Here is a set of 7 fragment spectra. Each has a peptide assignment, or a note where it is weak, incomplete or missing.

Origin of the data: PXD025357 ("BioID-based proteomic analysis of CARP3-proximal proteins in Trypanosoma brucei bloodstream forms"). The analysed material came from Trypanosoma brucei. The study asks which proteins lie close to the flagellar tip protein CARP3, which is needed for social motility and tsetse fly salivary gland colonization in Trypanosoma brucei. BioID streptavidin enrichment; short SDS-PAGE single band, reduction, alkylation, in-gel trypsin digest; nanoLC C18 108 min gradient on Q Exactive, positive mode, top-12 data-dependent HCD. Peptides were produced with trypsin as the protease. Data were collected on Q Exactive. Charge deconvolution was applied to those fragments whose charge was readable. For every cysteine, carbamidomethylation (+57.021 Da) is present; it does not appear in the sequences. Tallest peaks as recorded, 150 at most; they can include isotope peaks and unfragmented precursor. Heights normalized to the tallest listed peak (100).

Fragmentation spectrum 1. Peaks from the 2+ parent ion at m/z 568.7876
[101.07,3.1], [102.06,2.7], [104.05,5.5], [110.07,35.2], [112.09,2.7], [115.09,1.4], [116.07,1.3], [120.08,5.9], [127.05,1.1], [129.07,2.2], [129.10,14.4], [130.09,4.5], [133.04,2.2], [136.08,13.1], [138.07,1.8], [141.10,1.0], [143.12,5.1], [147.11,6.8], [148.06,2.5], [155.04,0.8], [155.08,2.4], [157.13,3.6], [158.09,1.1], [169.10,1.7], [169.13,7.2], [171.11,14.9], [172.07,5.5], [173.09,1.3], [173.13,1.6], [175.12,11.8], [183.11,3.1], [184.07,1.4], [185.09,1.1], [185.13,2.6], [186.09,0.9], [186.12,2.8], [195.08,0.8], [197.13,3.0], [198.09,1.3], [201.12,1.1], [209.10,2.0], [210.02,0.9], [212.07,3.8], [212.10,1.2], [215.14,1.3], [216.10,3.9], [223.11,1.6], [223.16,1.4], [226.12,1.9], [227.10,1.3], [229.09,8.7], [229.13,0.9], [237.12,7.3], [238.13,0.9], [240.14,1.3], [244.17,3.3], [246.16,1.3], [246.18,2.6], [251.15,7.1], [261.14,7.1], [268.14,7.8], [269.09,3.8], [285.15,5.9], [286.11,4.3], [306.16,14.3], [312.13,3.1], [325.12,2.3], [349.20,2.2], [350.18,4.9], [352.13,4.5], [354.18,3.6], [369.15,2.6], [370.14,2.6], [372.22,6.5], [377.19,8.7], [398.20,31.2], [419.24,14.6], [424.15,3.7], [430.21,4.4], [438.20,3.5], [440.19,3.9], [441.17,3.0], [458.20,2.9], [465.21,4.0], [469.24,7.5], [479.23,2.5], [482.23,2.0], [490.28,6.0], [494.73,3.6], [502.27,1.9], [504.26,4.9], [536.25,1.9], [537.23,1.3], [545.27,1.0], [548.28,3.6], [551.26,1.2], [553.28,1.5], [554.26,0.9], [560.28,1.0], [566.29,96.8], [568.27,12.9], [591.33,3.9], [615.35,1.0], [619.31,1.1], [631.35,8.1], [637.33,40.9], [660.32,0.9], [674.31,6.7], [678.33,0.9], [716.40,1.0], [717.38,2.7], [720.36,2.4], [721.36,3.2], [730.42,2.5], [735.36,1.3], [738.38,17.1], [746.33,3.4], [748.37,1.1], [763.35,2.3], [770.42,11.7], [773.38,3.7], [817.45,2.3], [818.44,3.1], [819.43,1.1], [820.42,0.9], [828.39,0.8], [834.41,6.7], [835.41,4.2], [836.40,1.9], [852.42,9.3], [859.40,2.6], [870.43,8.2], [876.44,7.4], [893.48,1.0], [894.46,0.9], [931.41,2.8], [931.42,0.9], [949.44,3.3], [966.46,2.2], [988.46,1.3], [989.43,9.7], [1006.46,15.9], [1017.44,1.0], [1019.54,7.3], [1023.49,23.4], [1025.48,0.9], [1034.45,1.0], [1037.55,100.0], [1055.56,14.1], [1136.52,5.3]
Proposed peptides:
1) IGNNTAPAHLE	75%
Precursor neutral mass: 1135.561 Da
Annotation: {"102.06": "immonium E", "110.07": "immonium H", "141.10": "int(AP-28)", "143.12": "a2", "148.06": "y1", "155.08": "int(TA-18)", "169.10": "int(AP)", "171.11": "b2", "172.07": "int(GN)", "173.09": "int(TA)", "198.09": "int(NT-18)", "209.10": "int(AH)", "216.10": "int(NT)", "223.16": "int(HL-28)", "229.09": "int(NN)", "240.14": "int(APA)", "251.15": "int(HL)", "261.14": "y2", "285.15": "b3", "286.11": "int(GNN)", "306.16": "int(PAH)", "377.19": "int(APAH)", "398.20": "y3", "419.24": "int(PAHL)", "430.21": "b9-17^2", "469.24": "y4", "482.23": "b5-18", "548.28": "y5-18", "553.28": "b6-18", "554.26": "b6-17", "560.28": "parent-17^2", "566.29": "y5", "637.33": "y6", "720.36": "y7-18", "721.36": "b8-18", "738.38": "y7", "834.41": "y8-18", "835.41": "y8-18+i", "852.42": "y8", "859.40": "b9-17", "876.44": "b9", "949.44": "y9-17", "966.46": "y9", "1006.46": "y10-17", "1023.49": "y10"}

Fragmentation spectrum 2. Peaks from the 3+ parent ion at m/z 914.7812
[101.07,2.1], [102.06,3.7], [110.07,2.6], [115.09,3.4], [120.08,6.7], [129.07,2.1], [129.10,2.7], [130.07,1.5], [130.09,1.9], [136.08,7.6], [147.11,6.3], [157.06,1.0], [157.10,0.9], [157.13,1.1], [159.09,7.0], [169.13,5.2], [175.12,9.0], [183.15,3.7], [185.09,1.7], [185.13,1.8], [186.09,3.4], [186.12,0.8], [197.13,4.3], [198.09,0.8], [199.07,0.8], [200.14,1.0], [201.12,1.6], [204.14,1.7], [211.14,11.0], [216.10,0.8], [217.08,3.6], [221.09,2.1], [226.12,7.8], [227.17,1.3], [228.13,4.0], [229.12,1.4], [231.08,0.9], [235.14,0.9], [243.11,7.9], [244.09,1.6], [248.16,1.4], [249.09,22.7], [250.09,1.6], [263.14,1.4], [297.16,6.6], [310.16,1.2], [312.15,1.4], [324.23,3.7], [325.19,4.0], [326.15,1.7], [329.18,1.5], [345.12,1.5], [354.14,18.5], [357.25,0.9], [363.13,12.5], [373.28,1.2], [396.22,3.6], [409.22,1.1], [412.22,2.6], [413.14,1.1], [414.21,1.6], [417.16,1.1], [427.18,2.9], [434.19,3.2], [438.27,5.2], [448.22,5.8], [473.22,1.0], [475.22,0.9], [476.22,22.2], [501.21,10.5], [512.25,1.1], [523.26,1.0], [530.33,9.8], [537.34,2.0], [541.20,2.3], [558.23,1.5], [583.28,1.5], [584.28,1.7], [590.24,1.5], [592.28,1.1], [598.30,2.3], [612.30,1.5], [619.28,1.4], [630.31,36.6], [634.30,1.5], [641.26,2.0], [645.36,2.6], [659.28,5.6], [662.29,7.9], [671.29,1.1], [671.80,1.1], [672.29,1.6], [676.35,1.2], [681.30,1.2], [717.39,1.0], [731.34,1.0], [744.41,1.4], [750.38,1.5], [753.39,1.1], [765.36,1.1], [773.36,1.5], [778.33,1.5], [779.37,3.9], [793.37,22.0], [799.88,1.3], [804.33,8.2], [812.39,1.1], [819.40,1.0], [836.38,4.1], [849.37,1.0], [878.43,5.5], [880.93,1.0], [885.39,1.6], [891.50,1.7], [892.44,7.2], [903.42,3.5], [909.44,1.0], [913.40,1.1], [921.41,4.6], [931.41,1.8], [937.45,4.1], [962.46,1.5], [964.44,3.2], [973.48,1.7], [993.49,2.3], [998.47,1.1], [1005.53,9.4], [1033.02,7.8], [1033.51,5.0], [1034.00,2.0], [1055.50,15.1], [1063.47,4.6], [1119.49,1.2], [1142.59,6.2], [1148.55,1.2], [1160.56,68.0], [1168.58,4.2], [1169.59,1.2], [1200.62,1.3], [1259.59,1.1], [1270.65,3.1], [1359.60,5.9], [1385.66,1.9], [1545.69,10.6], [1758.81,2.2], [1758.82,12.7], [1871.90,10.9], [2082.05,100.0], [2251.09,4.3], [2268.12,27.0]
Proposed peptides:
1) EWDQFAATNPQAVILYVYPVDDGK as its M+3 isotope	85%
Theoretical neutral mass: 2738.3228 Da | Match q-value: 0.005 | Precursor neutral mass: 2741.322 Da (M+3 peak)
Annotation: {"101.07": "immonium Q", "102.06": "a1", "120.08": "immonium F", "129.10": "y1-18", "130.09": "y1-17", "136.08": "immonium Y", "147.11": "y1", "159.09": "immonium W", "186.12": "y2-18", "204.14": "y2", "413.14": "b3-18", "417.16": "y4-17", "434.19": "y4", "541.20": "b4-18", "612.30": "y6-18", "630.31": "y6", "717.39": "y13-18^2", "793.37": "y7", "892.44": "y8", "931.41": "b8-18", "973.48": "y18-17^2", "1055.50": "y9", "1168.58": "y10", "1359.60": "b12"}

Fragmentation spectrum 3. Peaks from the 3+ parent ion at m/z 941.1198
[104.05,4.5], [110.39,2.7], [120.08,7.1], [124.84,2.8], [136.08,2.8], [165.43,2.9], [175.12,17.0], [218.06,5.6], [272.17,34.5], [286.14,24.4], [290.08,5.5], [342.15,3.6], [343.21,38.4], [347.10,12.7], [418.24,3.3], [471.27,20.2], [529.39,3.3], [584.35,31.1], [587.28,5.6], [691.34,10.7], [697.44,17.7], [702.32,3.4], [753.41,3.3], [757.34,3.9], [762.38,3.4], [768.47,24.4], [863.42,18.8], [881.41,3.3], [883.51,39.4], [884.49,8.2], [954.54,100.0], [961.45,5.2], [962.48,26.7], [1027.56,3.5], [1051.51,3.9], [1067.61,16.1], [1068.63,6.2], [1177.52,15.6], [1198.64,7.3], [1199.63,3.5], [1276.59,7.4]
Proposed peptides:
1) AVDLGMNM[Oxidation]ITDVGCEMIADALLQAPR as its M+1 isotope	90%
2) AVDLGM[Oxidation]NMITDVGCEMIADALLQAPR as its M+1 isotope	10%
Same sequence; the site is what is uncertain.
Theoretical neutral mass: 2819.3326 Da | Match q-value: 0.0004 | Taxon: Trypanosoma brucei | Precursor neutral mass: 2820.338 Da (M+1 peak)
Annotation, assuming the first: {"104.05": "immonium M", "175.12": "y1", "218.06": "int(GC)", "272.17": "y2", "286.14": "b3", "290.08": "int(CE)", "343.21": "y3", "347.10": "int(GCE)", "471.27": "y4", "584.35": "y5", "587.28": "b6", "697.44": "y6", "768.47": "y7", "883.51": "y8", "954.54": "y9", "961.45": "b9", "1051.51": "y19-18^2", "1067.61": "y10", "1177.52": "b11", "1198.64": "y11", "1276.59": "b12"}

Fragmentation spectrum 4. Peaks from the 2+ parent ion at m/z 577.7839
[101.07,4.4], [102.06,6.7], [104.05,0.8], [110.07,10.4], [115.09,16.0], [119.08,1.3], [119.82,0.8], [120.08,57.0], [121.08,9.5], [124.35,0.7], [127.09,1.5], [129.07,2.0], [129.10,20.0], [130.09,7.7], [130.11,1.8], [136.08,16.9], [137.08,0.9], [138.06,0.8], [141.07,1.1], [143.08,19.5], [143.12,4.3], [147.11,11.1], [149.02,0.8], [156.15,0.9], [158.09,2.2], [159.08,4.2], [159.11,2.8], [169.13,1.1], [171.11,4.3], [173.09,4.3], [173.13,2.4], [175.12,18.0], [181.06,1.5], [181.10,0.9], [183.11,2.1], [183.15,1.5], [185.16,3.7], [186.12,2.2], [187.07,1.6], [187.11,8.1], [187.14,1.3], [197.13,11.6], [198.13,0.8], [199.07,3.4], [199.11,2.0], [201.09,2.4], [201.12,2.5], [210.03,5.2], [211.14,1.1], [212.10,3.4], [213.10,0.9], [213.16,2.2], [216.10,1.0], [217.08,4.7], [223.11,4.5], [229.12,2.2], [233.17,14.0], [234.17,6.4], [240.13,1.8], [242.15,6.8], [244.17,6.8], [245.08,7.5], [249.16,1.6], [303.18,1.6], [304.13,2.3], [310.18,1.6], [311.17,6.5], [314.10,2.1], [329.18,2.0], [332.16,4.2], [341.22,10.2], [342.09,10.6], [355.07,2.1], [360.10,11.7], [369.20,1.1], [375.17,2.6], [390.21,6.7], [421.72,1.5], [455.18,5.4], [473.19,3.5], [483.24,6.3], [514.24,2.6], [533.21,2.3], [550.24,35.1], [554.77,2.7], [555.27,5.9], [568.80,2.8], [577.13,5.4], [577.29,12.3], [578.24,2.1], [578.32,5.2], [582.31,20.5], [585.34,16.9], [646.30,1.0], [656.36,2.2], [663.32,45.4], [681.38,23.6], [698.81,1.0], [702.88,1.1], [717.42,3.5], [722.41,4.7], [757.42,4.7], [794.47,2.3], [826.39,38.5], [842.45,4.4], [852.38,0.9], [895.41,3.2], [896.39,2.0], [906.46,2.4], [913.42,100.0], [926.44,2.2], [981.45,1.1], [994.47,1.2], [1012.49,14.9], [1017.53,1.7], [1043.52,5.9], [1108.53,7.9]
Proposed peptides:
1) AAVSYLCSQR	99%
Theoretical neutral mass: 1153.5550 Da | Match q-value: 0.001 | Taxon: Trypanosoma brucei | Precursor neutral mass: 1153.553 Da
Annotation: {"101.07": "immonium Q", "115.09": "a2", "136.08": "immonium Y", "137.08": "immonium Y+i", "143.08": "b2", "143.12": "int(AV-28)", "158.09": "y1-17", "159.11": "int(VS-28)", "171.11": "int(AV)", "175.12": "y1", "187.11": "int(VS)", "216.10": "int(SQ)", "242.15": "b3", "303.18": "y2", "311.17": "b4-18", "329.18": "b4", "332.16": "y5^2", "390.21": "y3", "533.21": "y4-17", "550.24": "y4", "646.30": "y5-17", "663.32": "y5", "826.39": "y6", "895.41": "y7-18", "896.39": "y7-17", "913.42": "y7", "994.47": "y8-18", "1012.49": "y8"}

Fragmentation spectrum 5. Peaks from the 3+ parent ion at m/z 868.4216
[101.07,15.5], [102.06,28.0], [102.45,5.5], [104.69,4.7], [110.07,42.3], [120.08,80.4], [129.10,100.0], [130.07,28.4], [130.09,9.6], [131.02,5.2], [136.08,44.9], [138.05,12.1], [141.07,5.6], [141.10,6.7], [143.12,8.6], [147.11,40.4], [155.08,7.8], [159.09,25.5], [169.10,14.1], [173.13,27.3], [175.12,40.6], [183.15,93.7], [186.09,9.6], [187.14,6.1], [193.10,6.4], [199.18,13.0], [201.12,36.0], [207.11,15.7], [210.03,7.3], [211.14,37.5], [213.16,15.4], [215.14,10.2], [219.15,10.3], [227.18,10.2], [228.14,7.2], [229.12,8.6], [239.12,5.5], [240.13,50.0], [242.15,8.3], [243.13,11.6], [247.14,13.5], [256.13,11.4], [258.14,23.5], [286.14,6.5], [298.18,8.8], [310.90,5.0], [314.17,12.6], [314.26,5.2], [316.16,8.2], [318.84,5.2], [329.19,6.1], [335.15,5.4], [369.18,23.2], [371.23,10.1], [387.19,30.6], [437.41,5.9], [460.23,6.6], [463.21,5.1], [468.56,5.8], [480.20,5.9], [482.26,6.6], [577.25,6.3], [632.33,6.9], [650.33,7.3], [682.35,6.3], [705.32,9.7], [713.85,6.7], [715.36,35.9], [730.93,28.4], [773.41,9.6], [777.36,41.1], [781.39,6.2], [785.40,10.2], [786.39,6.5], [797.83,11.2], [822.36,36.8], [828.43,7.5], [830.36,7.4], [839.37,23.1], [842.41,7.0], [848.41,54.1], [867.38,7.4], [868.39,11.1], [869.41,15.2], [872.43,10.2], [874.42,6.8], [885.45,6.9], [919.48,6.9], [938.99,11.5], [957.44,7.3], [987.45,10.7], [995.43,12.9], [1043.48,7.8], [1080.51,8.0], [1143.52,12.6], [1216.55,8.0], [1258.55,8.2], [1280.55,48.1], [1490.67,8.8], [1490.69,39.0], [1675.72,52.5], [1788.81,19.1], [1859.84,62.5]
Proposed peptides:
1) EKELLEALGSLCDTGHASLNQCR as its M+2 isotope	99%
Theoretical neutral mass: 2600.2323 Da | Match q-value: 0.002 | Taxon: Trypanosoma brucei | Precursor neutral mass: 2602.243 Da (M+2 peak)
Annotation: {"101.07": "immonium Q", "102.06": "a1", "110.07": "immonium H", "175.12": "y1", "240.13": "b2-18", "242.15": "int(ALG)", "258.14": "b2", "298.18": "b5-18^2", "314.17": "int(LEA)", "335.15": "y2", "369.18": "b3-18", "387.19": "b3", "463.21": "y3", "482.26": "b4-18", "577.25": "y4", "777.36": "y6", "848.41": "y7", "1143.52": "y10", "1258.55": "y11", "1675.72": "y15", "1788.81": "y16", "1859.84": "y17"}

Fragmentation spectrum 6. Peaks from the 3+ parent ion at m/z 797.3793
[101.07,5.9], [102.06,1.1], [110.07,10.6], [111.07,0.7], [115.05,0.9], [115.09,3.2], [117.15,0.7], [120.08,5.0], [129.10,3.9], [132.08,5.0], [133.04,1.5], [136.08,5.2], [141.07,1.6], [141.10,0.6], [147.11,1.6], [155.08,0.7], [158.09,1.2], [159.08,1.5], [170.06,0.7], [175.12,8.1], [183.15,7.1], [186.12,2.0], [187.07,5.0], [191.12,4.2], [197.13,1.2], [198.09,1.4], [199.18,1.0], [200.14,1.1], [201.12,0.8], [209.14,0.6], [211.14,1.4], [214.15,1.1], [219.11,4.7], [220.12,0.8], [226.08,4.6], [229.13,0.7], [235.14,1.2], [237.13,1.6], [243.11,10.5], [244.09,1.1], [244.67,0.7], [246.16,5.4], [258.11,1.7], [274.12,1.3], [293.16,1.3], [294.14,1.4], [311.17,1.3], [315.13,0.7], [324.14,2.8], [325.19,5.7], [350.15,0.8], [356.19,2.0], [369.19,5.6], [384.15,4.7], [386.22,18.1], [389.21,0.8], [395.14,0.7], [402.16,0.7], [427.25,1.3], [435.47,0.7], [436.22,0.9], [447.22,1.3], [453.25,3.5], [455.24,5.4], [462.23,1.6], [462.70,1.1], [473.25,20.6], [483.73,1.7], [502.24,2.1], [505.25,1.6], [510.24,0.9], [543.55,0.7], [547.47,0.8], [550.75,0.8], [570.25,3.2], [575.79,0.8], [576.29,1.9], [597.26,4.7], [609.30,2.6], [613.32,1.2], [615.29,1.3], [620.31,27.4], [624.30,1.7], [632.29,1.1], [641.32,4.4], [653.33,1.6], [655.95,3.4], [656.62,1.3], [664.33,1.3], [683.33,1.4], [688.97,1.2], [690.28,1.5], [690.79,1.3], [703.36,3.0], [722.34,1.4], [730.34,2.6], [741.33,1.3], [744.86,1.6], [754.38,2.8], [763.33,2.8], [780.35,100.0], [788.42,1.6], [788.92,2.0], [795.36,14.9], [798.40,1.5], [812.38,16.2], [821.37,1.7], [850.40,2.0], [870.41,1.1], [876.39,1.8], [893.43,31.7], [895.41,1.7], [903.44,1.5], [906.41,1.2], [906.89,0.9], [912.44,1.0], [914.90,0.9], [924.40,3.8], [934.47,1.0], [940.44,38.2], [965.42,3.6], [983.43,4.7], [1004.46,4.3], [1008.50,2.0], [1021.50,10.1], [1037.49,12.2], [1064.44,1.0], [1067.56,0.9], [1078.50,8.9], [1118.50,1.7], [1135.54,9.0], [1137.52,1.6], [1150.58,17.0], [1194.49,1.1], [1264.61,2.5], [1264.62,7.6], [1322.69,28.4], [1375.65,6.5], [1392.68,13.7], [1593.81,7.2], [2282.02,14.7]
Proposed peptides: none found
Precursor neutral mass: 2389.116 Da

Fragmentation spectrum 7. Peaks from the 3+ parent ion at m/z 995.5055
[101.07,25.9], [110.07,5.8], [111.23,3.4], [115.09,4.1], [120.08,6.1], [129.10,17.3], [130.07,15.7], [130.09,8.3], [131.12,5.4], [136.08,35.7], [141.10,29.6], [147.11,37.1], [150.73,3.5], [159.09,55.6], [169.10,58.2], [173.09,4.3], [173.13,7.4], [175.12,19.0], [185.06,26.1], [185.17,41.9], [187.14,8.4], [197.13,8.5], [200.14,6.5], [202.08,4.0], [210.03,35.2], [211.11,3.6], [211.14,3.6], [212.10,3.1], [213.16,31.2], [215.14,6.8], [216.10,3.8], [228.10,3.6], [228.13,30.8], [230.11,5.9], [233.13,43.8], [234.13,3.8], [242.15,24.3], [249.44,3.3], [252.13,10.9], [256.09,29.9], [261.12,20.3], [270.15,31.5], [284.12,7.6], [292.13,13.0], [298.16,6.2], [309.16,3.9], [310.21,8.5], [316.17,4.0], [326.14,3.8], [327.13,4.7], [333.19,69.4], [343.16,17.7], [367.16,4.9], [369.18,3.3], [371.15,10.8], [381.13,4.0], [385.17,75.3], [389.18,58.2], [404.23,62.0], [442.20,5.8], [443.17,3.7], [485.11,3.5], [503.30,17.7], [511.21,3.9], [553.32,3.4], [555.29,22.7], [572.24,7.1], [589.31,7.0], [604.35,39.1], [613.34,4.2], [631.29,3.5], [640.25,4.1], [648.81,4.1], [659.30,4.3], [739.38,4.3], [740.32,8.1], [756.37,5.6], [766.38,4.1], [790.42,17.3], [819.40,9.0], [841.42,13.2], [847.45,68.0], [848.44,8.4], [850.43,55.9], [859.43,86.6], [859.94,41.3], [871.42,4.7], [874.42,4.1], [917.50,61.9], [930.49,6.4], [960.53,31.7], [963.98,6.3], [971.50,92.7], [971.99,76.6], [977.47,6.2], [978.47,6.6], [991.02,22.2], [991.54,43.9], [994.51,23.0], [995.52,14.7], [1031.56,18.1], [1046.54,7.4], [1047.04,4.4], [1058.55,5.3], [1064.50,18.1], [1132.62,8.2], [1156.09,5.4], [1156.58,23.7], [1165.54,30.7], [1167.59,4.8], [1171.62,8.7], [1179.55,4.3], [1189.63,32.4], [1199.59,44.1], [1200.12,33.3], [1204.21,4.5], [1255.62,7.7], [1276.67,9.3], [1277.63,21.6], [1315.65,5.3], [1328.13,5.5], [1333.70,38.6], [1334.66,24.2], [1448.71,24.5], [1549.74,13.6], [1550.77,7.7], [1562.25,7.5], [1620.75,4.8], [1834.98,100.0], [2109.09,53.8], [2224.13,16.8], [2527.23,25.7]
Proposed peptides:
1) LTLQ[Deamidated]ESSDQFPAQEALLEGTIRPPGER as its M+1 isotope	50%
2) LTLQESSDQFPAQEALLEGTIRPPGER as its M+2 isotope	35%
Deamidation and a 13C precursor both add about 1 Da.
Taxon: Trypanosoma brucei | Precursor neutral mass: 2983.495 Da (M+1 peak)
Annotation, assuming the first: {"101.07": "immonium Q", "120.08": "immonium F", "175.12": "y1", "187.14": "a2", "197.13": "b2-18", "215.14": "b2", "310.21": "b3-18", "404.23": "y7-17^2", "555.29": "y5", "917.50": "y17^2", "991.02": "y18^2", "1046.54": "y19-17^2", "1047.04": "y19-17^2+i", "1156.09": "y21^2", "1199.59": "y22^2", "1255.62": "y23-17^2", "2109.09": "y19", "2224.13": "y20", "2527.23": "y23"}